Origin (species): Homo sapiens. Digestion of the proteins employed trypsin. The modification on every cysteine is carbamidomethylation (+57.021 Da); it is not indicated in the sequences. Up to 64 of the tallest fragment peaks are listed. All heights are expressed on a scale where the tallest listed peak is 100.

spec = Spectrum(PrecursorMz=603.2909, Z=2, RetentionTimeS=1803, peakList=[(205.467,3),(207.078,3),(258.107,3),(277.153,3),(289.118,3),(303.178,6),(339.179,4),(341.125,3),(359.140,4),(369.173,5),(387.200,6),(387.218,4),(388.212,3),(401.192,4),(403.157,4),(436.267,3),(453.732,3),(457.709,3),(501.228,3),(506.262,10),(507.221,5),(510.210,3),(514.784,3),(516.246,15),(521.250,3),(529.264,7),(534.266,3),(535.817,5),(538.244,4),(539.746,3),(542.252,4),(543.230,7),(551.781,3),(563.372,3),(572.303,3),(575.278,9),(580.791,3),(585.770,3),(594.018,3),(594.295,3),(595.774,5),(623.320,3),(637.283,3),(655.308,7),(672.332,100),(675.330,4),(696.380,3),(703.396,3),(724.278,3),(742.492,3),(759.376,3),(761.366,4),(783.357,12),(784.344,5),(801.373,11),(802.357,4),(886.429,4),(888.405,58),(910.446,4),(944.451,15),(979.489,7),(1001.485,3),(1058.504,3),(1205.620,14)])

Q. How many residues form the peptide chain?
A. 11 residues in total.

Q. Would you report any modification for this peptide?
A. Nope.

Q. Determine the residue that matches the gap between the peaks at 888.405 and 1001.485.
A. Observed difference: 113.080. Matching residue: leucine or isoleucine (L/I). Residue mass: 113.084.

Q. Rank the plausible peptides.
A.
1) FGISEPGNQEK - 99%

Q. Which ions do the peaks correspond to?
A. [(258.107, "internal-QE"), (387.200, "b4-H2O"), (401.192, "y7++"), (501.228, "y4-NH3"), (506.262, "a5"), (516.246, "b5-H2O"), (521.250, "y10-NH3++"), (534.266, "b5"), (575.278, "y5"), (594.295, "parent-H2O++"), (655.308, "y6-NH3"), (672.332, "y6"), (783.357, "y7-H2O"), (784.344, "y7-NH3"), (801.373, "y7"), (802.357, "b8"), (888.405, "y8"), (1001.485, "y9"), (1058.504, "y10")]